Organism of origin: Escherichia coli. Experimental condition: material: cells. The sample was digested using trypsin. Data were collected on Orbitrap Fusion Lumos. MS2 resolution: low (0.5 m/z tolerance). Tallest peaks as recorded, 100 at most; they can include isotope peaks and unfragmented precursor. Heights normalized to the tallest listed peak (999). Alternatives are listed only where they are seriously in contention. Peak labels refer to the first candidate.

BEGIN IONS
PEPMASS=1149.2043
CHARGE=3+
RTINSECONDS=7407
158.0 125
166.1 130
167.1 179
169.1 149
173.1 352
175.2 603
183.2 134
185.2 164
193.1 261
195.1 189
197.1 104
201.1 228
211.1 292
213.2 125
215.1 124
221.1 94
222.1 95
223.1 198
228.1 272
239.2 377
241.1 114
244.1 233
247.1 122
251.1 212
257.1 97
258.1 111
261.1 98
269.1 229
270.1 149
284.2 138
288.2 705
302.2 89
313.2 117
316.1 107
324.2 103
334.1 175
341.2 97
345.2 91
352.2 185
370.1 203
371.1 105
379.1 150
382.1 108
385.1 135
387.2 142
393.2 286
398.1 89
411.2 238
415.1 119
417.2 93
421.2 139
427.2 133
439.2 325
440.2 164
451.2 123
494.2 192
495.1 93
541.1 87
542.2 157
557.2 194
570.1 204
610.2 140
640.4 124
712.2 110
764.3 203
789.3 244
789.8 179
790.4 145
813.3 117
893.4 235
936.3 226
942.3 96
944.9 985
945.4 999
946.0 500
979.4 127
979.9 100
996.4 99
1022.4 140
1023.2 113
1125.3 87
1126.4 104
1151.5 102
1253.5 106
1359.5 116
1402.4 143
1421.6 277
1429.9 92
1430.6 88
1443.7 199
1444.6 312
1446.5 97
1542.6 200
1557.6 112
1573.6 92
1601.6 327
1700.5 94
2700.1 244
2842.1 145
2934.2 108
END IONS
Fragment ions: 175.2 [y1 +R], 288.2 [y2 +L], 417.2 [y3 +E], 893.4 [y7], 1022.4 [y8 +E], 1151.5 [y9 +E], 640.4 [y10(2+) +Q], 1421.6 [y12 +AA], 789.3 [y13(2+) +R], 945.4 [y16(2+) +PVD], 201.1 [b2 +TV], 302.2 [b3 +T], 439.2 [b4 +H], 570.1 [b5 +M], 813.3 [b7 +QD], 942.3 [b8 +E], 1557.6 [b14], 158.0 [y1-NH3], 284.2 [b3-H2O], 421.2 [b4-H2O], 996.4 [b9-NH3], 173.1 [a2], 411.2 [a4], 542.2 [a5], 1023.2 [y8 M+1]
Match: TVTHMQDEAANFPDPVDRAAQEEEFSLELR
Chance of being right: 99%
Also possible: none found
Mods: none | Theoretical neutral mass: 3444.5892 Da | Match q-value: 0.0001 | Protein: RNA polymerase-binding transcription factor DksA (dksA, P0ABS3) | Species: Escherichia coli | Precursor neutral mass: 3444.591 Da